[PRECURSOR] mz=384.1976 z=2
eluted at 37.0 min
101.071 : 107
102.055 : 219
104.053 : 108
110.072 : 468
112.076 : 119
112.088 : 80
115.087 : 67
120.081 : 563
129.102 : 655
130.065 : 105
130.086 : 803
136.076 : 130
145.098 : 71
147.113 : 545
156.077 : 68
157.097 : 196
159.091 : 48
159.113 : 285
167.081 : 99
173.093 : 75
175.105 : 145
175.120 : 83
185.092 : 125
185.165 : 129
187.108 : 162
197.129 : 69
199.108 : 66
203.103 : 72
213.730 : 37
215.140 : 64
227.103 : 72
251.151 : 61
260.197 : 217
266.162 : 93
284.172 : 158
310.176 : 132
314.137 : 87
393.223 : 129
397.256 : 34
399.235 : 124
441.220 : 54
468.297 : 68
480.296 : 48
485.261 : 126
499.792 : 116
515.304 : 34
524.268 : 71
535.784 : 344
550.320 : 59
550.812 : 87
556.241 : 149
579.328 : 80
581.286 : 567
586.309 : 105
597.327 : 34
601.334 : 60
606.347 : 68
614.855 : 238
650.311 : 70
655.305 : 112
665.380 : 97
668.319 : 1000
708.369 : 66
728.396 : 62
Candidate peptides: {"VSGMFAR": "99%"}
Monoisotopic mass: 766.3796 Da
Matched intensity: 29%
Species: Mus musculus
Measured neutral mass: 766.381 Da
Stretches of unproven order: F5-A6
Marked peaks: 668.319 (y6), 581.286 (y5), 120.081 (imm F), 159.113 (a2), 187.108 (b2), 393.223 (y3), 104.053 (imm M), 175.120 (y1), 112.088 (imm R-NH3), 524.268 (y4), 650.311 (y6-H2O)

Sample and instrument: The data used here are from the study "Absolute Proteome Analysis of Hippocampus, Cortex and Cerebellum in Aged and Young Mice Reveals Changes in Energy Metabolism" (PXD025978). The biological material was derived from Mus musculus. Experimental condition: strain: C57BL/10J; extract: SDS lysate, MED FASP LysC and trypsin digest. The sample was digested using trypsin. Spectra were recorded on Q Exactive HF using HCD fragmentation.